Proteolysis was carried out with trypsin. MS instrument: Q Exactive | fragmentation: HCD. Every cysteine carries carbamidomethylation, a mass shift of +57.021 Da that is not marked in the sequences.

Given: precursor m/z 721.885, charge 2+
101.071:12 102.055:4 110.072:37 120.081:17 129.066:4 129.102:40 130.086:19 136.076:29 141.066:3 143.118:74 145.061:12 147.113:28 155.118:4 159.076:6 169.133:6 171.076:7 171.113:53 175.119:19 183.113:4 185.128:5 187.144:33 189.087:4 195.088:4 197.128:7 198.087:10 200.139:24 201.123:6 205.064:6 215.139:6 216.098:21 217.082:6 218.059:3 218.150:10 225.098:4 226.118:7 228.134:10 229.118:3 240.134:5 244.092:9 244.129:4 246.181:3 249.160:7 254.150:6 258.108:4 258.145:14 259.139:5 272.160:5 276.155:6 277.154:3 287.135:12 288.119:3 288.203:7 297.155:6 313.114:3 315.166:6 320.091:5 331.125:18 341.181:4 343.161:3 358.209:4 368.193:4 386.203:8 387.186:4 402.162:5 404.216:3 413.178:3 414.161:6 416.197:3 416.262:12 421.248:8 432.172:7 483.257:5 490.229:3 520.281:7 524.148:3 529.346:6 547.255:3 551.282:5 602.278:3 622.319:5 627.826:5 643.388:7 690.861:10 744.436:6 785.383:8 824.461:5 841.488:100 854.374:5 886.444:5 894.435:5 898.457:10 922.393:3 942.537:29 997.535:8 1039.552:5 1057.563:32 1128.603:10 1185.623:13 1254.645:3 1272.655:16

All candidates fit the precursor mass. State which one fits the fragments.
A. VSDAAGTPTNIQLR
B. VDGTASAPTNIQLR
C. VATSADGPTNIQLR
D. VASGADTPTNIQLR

D: VASGADTPTNIQLR. In terms of matched b and y ions, the counts are 10 for A, 9 for B, 12 for C and 18 for D.

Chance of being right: 99%
Ion assignments: {"immonium Q": 101.07, "int. GA": 129.07, "int. AS-H2O": 141.07, "a2": 143.12, "int. SG": 145.06, "int. AS": 159.08, "b2": 171.11, "y1": 175.12, "int. DT-CO": 189.09, "int. TN-H2O": 198.09, "int. NI-CO": 200.14, "int. TN": 216.10, "int. DT": 217.08, "int. NI": 228.13, "b3-H2O": 240.13, "int. GAD": 244.09, "b3": 258.15, "int. ASGA": 287.14, "int. ADT": 288.12, "y2": 288.20, "b4-H2O": 297.16, "b4": 315.17, "int. SGAD": 331.13, "a5": 358.21, "b5-H2O": 368.19, "b5": 386.20, "y3": 416.26, "y7 2+": 421.25, "y9-H2O 2+": 520.28, "y4": 529.35, "b7": 602.28, "y12-H2O 2+": 627.83, "y5": 643.39, "y6": 744.44, "y7-NH3": 824.46, "y7": 841.49, "y8": 942.54, "y9-H2O": 1039.55, "y9": 1057.56, "y10": 1128.60, "y11": 1185.62, "y12-H2O": 1254.65, "y12": 1272.66}
Probably co-isolated: M[Oxidation]GDKVLYAFQEK, 2+, precursor 722.86. Ions: y1 147.11, b2 205.06, y2 276.16, b3 320.09, y3 404.22, b5 547.26, y4 551.28, y5 622.32, y6 785.38, b8 894.44, y8 997.54